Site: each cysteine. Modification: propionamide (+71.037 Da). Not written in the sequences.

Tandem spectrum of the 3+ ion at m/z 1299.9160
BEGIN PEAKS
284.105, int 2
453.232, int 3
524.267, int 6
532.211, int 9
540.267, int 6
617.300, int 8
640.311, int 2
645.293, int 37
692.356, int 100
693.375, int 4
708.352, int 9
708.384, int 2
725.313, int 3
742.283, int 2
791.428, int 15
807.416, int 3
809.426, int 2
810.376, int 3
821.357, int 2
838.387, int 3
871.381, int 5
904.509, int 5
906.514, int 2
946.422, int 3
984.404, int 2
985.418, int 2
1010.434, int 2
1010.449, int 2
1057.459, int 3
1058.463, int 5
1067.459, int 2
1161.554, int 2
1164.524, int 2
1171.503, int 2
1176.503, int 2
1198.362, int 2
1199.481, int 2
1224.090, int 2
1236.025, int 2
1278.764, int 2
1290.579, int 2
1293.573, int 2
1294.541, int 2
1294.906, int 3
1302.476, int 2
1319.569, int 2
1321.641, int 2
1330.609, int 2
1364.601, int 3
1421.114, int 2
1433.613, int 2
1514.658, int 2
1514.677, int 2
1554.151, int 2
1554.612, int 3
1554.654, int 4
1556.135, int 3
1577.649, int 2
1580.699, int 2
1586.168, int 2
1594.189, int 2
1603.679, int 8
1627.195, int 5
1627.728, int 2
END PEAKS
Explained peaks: 692.356 is y6, 645.293 is b5, 791.428 is y7, 532.211 is b4, 617.300 is a5, 524.267 is y4, 871.381 is b7, 1058.463 is y19-NH3 2+, 904.509 is y8, 1627.195 is y29 2+, 453.232 is y3, 838.387 is y15 2+, 1057.459 is b8, 946.422 is y17 2+, 1171.503 is b9, 1290.579 is y24 2+, 1577.649 is b13, 1010.449 is y18 2+, 1514.658 is y13-NH3, 1433.613 is b11, 1421.114 is y26 2+
Peptide matches:
* CVEELPEWNFDGSSTLQSEGSN(+0.98)SDM(+15.99)YLVPAAMFR (moderate, 70%)
* CVEELPEWNFDGSSTLQ(+0.98)SEGSNSDM(+15.99)YLVPAAMFR (very weak, 5%)

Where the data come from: organism=Homo sapiens. Experimental condition: material: cerebral cortex; clinical group: Alzheimer disease; extract: sarkosyl-insoluble fraction. The protease used was trypsin. Instrument used: timsTOF Pro.